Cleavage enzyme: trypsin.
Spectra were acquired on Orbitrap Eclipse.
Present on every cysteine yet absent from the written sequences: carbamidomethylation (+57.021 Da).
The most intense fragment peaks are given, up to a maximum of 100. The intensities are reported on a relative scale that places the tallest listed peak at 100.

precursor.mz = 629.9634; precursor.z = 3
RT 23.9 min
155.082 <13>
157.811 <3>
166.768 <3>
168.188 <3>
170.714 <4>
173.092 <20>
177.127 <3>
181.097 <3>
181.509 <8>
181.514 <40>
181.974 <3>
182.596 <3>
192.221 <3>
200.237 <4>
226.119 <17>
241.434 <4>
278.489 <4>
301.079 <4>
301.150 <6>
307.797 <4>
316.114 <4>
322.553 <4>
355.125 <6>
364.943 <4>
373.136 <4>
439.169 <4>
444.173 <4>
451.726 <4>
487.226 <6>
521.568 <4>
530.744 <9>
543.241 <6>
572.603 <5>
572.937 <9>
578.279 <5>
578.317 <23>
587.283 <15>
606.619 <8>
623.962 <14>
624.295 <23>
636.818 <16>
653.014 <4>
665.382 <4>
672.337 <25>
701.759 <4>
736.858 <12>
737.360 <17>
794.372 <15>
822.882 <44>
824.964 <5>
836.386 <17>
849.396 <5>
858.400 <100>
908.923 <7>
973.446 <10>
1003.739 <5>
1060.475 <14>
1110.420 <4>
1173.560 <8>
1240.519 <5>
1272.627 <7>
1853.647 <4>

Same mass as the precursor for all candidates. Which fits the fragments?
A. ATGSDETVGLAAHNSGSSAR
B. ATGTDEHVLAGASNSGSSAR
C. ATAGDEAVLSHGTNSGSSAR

C fits best. Counting the matched b and y ions gives 3 for A, 4 for B and 17 for C.

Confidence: very strong, 99%
Fragment ions: b2-H2O = 155.082 | b2 = 173.092 | b3-H2O = 226.119 | b4 = 301.150 | int DEA = 316.114 | int AGDE = 373.136 | y10++ = 487.226 | y11++ = 530.744 | y18+++ = 572.603 | y18+++ isotope = 572.937 | y12-H2O++ = 578.279 | y12++ = 587.283 | parent-H2O+++ = 623.962 | parent-H2O+++ isotope = 624.295 | y13++ = 636.818 | y14++ = 672.337 | y15++ = 736.858 | y15++ isotope = 737.360 | y16++ = 794.372 | y17++ = 822.882 | y9 = 836.386 | y18-H2O++ = 849.396 | y18++ = 858.400 | y19++ = 908.923 | y10 = 973.446 | y11 = 1060.475 | y12 = 1173.560 | y13 = 1272.627